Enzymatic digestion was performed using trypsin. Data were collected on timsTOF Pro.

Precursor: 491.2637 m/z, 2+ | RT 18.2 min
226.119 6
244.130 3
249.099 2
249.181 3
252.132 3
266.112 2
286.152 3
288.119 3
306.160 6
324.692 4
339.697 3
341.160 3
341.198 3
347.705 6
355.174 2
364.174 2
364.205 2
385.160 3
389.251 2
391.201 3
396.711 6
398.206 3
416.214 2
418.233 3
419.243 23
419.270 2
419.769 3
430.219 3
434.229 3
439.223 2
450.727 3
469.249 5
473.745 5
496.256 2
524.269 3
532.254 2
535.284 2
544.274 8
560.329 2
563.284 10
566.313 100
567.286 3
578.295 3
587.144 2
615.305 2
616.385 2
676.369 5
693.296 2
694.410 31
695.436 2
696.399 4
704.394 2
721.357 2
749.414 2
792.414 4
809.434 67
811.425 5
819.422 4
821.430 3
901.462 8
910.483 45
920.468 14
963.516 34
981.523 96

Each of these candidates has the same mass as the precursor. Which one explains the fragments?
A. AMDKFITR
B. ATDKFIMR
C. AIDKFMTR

ATDKFIMR, labeled B. Count the b and y ions that match: 2 for A, 11 for B and 1 for C.

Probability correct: 99%
Assigned peaks: 566.313 [y4] | 981.523 [parent] | 809.434 [y6] | 910.483 [y7] | 694.410 [y5] | 419.243 [y3] | 563.284 [b5] | 347.705 [y5^2+] | 306.160 [y2] | 396.711 [y6-NH3^2+] | 676.369 [b6] | 792.414 [y6-NH3] | 391.201 [internal DKF] | 398.206 [b4-H2O] | 288.119 [b3] | 244.130 [internal DK] | 416.214 [b4]